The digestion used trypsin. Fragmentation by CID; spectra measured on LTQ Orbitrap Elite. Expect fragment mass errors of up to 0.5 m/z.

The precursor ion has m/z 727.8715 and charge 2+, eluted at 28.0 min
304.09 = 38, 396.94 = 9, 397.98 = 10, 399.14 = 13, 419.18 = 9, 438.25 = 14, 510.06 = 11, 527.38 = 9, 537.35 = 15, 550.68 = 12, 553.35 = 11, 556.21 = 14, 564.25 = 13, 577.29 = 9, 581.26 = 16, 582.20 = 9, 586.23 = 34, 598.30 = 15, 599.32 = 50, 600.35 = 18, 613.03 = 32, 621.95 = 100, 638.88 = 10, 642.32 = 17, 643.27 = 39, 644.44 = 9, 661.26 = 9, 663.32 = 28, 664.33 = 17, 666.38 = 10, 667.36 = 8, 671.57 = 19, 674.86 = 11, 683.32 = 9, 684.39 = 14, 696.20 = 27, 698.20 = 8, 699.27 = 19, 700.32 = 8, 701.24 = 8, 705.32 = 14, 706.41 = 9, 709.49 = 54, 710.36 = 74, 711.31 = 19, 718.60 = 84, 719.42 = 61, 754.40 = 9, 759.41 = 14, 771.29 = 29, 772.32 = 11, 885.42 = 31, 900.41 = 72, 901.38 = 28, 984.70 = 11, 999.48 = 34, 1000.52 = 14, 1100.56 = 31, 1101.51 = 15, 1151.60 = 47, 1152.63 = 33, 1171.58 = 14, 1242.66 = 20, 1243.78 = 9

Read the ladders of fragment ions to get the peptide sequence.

The precursor ion at m/z 727.8715 carries charge 2+, so its neutral mass is 1453.728 Da.

Take water plus a proton (19.018) as the start and read the y series from the C-terminus:
y2 304.09: +285.07 = possibly E + R, or V + W
y3 419.18: +115.09 = D
y4 556.21: +137.03 = H
y5 643.27: +87.06 = S
y6 771.29: +128.02 = K/Q
y7 900.41: +129.12 = E
y8 999.48: +99.07 = V
y9 1100.56: +101.08 = T
y10 1171.58: +71.02 = A
y11 1242.66: +71.08 = A
Step from the last y ion to MH+: 212.08 = possibly D + P, or L/I + V

With a proton (1.007) as the starting point, the b ladder from the N-terminus reads:
b 684.39: +683.38 = an unread stretch
b 1151.60: +467.21 = an unread stretch
Whole peptide (MH+, less water) minus the last b ion: 285.13 = possibly E + R, or V + W

These singly charged ions give only part of the sequence: [gap 212.08]AATVE(K/Q)SHD[gap 285.07].

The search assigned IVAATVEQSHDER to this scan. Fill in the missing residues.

212.08 = IV (calculated 212.152)
285.07 = ER (calculated 285.144)
The peptide's calculated mass is 1453.716 Da.

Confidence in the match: firm
Fragment annotation: y11^2+ (621.95) | prec-18^2+ (718.60) | y7 (900.41) | b11 (1151.60) | y5 (643.27) | y2 (304.09) | y8 (999.48) | y10^2+ (586.23) | b11 13C (1152.63) | y9 (1100.56) | y6 (771.29) | y7 13C (901.38) | y11 (1242.66) | y12^2+ (671.57) | y9 13C (1101.51) | b6-18 (537.35) | b5-18 (438.25) | y10 (1171.58) | y8 13C (1000.52) | y4 (556.21) | b7 (684.39) | y6 13C (772.32) | b7-18 (666.38) | a6 (527.38) | y11 13C (1243.78) | y3 (419.18) | y5 13C (644.44)